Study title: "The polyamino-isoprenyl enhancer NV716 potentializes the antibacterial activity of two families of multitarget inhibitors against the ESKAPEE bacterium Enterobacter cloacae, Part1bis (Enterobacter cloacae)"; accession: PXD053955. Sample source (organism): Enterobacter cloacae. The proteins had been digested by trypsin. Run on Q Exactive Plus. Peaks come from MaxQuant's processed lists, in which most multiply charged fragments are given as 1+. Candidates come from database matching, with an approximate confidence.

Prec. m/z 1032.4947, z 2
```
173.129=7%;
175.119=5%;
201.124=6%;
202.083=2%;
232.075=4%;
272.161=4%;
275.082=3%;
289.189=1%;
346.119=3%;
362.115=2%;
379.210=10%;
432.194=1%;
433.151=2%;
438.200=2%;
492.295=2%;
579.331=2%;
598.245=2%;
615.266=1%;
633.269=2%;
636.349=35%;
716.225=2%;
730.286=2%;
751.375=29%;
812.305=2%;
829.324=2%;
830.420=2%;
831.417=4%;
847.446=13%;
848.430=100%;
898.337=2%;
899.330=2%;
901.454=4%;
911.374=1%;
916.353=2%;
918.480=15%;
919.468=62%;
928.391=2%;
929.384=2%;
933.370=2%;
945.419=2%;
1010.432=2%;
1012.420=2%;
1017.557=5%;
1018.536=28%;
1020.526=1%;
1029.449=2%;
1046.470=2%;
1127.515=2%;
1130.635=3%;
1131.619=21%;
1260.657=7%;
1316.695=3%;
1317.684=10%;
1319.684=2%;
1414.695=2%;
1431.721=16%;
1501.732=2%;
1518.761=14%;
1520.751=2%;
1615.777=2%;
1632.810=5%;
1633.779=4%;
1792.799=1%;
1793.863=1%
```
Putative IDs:
#1 TVAC[Carbamidomethyl]NSNGELVAPN[Deamidated]GSIGFR (99%)
Modifications: carbamidomethylation on C4 and deamidation on N14
Calculated mass: 2062.9742 Da
Share of listed intensity explained: 82%
Backbone bonds with an ion: 17 of 19
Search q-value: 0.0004
Organism: Enterobacter cloacae
Neutral mass: 2062.975 Da
Fragment matches: y1 +R = 175.12, y3 +GF = 379.21, y4 +I = 492.30, y5 +S = 579.33, y6 +G = 636.35, y7 +N[Deamidated] = 751.38, y8 +P = 848.43, y9 +A = 919.47, y10 +V = 1018.54, y11 +L = 1131.62, y12 +E = 1260.66, y13 +G = 1317.68, y14 +N = 1431.72, y15 +S = 1518.76, y16 +N = 1632.81, b2 +TV = 201.12, b3 +A = 272.16, b4 +C[Carbamidomethyl] = 432.19, b6 +NS = 633.27, b9 +NGE = 933.37, b10 +L = 1046.47, y8-H2O = 830.42, y9-H2O = 901.45, y14-NH3 = 1414.70, y15-NH3 = 1501.73, y16-NH3 = 1615.78, b7-NH3 = 730.29, b9-NH3 = 916.35, b11-H2O = 1127.52, a2 = 173.13, int NS = 202.08, int AC[Carbamidomethyl] = 232.08, int C[Carbamidomethyl]N = 275.08, int AC[Carbamidomethyl]N = 346.12, int C[Carbamidomethyl]NS = 362.12, int AC[Carbamidomethyl]NS = 433.15